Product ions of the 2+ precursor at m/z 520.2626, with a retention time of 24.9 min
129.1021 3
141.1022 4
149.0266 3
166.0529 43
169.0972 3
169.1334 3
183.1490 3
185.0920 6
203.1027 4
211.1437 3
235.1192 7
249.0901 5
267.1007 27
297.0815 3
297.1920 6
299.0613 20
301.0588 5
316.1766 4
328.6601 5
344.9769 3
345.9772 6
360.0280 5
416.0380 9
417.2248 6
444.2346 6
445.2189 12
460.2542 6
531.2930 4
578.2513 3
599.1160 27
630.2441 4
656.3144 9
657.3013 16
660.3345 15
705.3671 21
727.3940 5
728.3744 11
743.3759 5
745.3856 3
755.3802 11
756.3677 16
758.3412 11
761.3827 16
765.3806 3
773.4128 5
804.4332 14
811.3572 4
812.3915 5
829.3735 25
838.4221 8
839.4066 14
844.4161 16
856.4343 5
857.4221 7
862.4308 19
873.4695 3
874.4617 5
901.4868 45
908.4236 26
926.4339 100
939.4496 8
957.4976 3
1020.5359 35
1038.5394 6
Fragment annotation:
926.4339	y8
166.0529	y1
267.1007	y2
908.4236	y8-H2O
829.3735	y7
862.4308	y8-CH4SO
660.3345	int(PAKYAE)
758.3412	y6
460.2542	int(PAKY)
297.1920	int(PAK)
773.4128	b7
874.4617	b8
249.0901	y2-H2O
531.2930	int(PAKYA)
811.3572	y7-H2O
203.1027	y2-CH4SO
630.2441	y5
183.1490	a2
765.3806	y7-CH4SO
211.1437	b2
ID: IPAKYAETM(+15.99)
Assignment confidence: near certain, 99%
Elemental formula: C46H74N10O15S | Calculated mass: 1038.5056 Da | Error: +4.9 ppm | Matched intensity: 43% | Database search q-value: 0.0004 | Source protein: Histone-lysine N-methyltransferase, H3 lysine-79 specific (DOT1L, Q8TEK3) | Location: 190-198 | Stretches of unproven order: Y5-E7

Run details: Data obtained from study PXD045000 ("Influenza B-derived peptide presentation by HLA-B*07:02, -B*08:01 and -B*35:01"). The biological material was derived from Homo sapiens. Sample details: strain: C1R.B*35:01; material: B-lymphoblastoid cells; genotype: transfected with HLA-B*35:01; treatment: uninfected; extract: HLA class I peptides immunopurified with W6/32 antibody; fraction: pool 2. The peptides were not produced by a protease digestion step. The data come from Q Exactive.